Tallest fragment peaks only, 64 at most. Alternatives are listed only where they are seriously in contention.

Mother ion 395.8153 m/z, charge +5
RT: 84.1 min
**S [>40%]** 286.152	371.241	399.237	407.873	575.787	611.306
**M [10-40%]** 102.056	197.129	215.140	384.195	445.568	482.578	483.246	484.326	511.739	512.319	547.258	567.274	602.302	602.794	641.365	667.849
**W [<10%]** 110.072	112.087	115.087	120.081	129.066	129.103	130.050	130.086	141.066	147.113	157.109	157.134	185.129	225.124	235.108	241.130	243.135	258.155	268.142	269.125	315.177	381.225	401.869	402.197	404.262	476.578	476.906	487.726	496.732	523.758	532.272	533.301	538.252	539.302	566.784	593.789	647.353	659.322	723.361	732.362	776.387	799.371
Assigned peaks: 147.113 y1 +K, 404.262 y3 +RT, 533.301 y4 +E, 647.353 y5 +N, 776.387 y6 +E, 532.272 y8^2+ +RM, 575.787 y9^2+ +S, 384.195 y9^3+, 611.306 y10^2+ +A, 407.873 y10^3+, 667.849 y11^2+ +L, 445.568 y11^3+, 286.152 b2 +RE, 399.237 b3 +L, 512.319 b4 +L, 641.365 b5 +E, 129.103 y1-H2O, 130.086 y1-NH3, 523.758 y8-NH3^2+, 566.784 y9-H2O^2+, 567.274 y9-NH3^2+, 602.302 y10-H2O^2+, 602.794 y10-NH3^2+, 723.361 y12-H2O^2+, 268.142 b2-H2O, 269.125 b2-NH3, 381.225 b3-H2O, 258.155 a2, 371.241 a3, 484.326 a4, 157.134 LA-CO internal, 185.129 LA internal, 215.140 EL-CO internal, 225.124 EL-H2O internal, 243.135 EL internal, 315.177 ASR internal, 102.056 imm. E, 112.087 imm. R-NH3
Match: RELLELASRMENERTK, probability 99%
Modified residues: none
Molecular formula: C81H143N27O28S
Calculated mass: 1974.0317 Da
Matched intensity: 75%
Order not shown by the fragments: R1-E2, R9-M10, R14-T15

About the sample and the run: Sample species: Homo sapiens. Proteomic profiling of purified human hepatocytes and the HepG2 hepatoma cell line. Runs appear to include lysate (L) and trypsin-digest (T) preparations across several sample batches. Experimental condition: method: Q Exactive, LC-MS/MS. For digestion, trypsin was used. Fragmented by HCD.